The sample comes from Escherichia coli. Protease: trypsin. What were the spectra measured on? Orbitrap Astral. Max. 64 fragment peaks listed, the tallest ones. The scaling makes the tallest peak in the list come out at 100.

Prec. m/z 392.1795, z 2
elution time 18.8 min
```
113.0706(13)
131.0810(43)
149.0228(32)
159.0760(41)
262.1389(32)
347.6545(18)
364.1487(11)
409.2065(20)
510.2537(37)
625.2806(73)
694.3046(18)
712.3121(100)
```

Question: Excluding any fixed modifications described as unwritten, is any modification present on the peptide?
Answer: Negative.

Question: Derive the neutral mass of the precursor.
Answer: 782.344 Da, the result of (m/z minus 1.00728) times 2.

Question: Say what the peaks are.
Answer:
262.1389	y2
409.2065	y3
510.2537	y4
625.2806	y5
712.3121	y6
159.0760	b2
694.3046	y6-H2O
347.6545	y6-H2O^2+
131.0810	a2
364.1487	int DTF

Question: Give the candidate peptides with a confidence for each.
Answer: ASDTFDK (99%)

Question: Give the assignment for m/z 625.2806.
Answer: m/z 625.2806 represents y5, namely the last 5 residues (DTFDK), charge 1+.

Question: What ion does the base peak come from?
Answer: m/z 712.3121: y6, the last 6 residues (SDTFDK), charge 1+.